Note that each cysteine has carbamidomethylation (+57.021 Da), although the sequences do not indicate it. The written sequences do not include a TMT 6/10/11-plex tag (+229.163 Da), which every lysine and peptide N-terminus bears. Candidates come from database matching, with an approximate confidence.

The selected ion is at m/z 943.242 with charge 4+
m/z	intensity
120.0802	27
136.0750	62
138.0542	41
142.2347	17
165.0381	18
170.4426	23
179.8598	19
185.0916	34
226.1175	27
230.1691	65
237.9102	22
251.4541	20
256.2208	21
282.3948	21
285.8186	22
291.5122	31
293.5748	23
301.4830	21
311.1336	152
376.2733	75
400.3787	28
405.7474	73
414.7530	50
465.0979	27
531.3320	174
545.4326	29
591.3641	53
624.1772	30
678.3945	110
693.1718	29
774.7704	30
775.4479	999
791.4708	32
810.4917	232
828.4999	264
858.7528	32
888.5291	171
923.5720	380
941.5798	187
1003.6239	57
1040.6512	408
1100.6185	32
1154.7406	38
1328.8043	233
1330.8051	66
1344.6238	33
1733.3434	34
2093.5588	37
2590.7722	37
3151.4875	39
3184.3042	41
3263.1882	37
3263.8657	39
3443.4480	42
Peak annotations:
  376.27 y1 +K
  591.36 y3 +NT
  678.39 y4 +S
  775.45 y5 +P
  888.53 y6 +L
  531.33 b3 +SLT
  828.50 b6 +PVT
  941.58 b7 +L
  1040.65 b8 +V
  810.49 b6-H2O
  923.57 b7-H2O
  185.09 internal PS
  120.08 F immonium
  136.08 Y immonium
  230.17 whole tag
Call: SLTPVTLVLAEDGTIVDDDDYFLCLPSNTK (prob. 0.90)
Mods: only the fixed ones; Molecular formula: C162[13C]8H271N35[15N]2O56S; Matched intensity: 67%; Bonds covered: 9 of 29; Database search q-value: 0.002; Protein's organism: Homo sapiens

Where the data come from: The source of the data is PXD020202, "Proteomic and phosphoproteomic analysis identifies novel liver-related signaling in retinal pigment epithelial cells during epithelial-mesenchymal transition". Species: Homo sapiens. Experimental condition: strain: hiPSC-derived retinal pigment epithelium (from IMR-90 fibroblast iPSCs); material: cells. Protease used: trypsin. Tandem mass spectra were obtained on Q Exactive. The peak lists were processed by MaxQuant, which moves fragments of known charge to their 1+ m/z.